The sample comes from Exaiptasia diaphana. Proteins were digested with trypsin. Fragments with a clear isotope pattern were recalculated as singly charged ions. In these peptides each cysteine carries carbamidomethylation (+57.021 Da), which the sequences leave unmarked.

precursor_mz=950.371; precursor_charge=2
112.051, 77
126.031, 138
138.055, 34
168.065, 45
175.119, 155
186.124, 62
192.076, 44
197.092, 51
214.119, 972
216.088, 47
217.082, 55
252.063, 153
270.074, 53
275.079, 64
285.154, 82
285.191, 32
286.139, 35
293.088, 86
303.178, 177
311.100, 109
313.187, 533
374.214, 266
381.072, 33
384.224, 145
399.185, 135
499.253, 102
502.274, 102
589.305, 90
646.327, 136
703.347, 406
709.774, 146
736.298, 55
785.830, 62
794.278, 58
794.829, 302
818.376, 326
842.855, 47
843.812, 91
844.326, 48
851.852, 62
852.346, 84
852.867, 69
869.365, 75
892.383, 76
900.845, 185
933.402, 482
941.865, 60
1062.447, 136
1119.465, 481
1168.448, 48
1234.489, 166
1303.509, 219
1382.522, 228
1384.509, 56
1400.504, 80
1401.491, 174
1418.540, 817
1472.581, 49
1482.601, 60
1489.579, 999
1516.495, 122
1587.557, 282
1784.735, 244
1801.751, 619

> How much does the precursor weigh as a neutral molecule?
Neutral mass: 1898.727 Da; formula: (m/z − 1.00728) × 2.

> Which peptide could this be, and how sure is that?
1. VNVADS[Phospho]DGEDDGGSQAQR (0.99)

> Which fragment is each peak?
175.119	y1
186.124	a2
197.092	b2-NH3
214.119	b2
285.154	internal NVA
285.191	a3
286.139	internal VAD
303.178	y2
313.187	b3
374.214	y3
384.224	b4
499.253	b5
502.274	y4
589.305	y5
646.327	y6
703.347	y7
709.774	y14-H3PO4 2+
794.278	y15 2+
794.829	y16-H3PO4 2+
818.376	y8
843.812	y16 2+
844.326	y16 2+ isotope
851.852	y17-H3PO4 2+
852.346	y17-H3PO4 2+ isotope
869.365	b9-H3PO4
900.845	y17 2+
933.402	y9
941.865	parent-NH3 2+
1062.447	y10
1119.465	y11
1234.489	y12
1303.509	y13-H3PO4
1401.491	y13
1418.540	y14-H3PO4
1489.579	y15-H3PO4
1587.557	y15

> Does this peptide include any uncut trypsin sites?
Missed cleavages: none.

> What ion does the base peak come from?
The annotation at m/z 1489.579 is y15-H3PO4, which stands for the last 15 residues (ADSDGEDDGGSQAQR), charge 1+ after loss of phosphoric acid.

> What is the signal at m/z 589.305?
Peak m/z 589.305 -> y5: the last 5 residues (SQAQR), charge 1+.